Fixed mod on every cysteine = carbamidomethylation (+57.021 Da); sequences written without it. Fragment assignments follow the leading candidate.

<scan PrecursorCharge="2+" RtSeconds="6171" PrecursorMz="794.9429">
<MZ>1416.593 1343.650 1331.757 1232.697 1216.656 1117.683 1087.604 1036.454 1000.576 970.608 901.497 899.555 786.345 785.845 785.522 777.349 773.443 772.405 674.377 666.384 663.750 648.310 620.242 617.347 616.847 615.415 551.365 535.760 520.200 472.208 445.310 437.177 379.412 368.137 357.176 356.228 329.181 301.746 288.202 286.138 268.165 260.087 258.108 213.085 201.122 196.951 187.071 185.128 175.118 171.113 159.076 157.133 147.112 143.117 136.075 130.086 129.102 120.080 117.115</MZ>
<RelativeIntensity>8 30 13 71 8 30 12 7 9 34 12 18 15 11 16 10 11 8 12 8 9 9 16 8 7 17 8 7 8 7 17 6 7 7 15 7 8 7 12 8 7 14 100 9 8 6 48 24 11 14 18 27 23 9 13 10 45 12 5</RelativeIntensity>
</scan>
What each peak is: 147.112 [y1+]; 445.310 [y4+]; 615.415 [y6+]; 785.522 [y8+]; 899.555 [y9+]; 970.608 [y10+]; 1117.683 [y11+]; 1232.697 [y12+]; 616.847 [y12++]; 1331.757 [y13+]; 666.384 [y13++]; 187.071 [b2+]; 258.108 [b3+]; 357.176 [b4+]; 472.208 [b5+]; 129.102 [y1-H2O+]; 130.086 [y1-NH3+]; 786.345 [b8-H2O+]; 159.076 [a2+]; 329.181 [a4+]; 143.117 [int AV-CO]; 171.113 [int AV]; 286.138 [int AVD]; 120.080 [Imm-F]; 617.347 [y12++ isotope]
Rank 1: DAAVDFANGLGLGLKK
Match probability: 90%
Modifications: none | Formula: C71H117N19O22 | Calculated monoisotopic mass: 1587.8621 Da | Precursor mass error: +5.8 ppm | Cleavages seen: 10 of 15 | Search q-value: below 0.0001 | Order taken from the database: D1-A2, G9-L10, G11-L12, G13-K15
Looks chimeric with: SGDIESVQVSIADLR/2 at m/z 794.91, with 175.118 [y1+]; 260.087 [b3+]; 288.202 [y2+]; 674.377 [y6+]; 1000.576 [y9+]; 1087.604 [y10+]; 1216.656 [y11+]

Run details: The sample was sourced from Bacillus atrophaeus ATCC 9372. Experimental condition: strain: ATCC 9372; material: spores; extract: SDS-PAGE single band, trypsin digest. The peptides result from digestion with trypsin. Run on Q Exactive HF.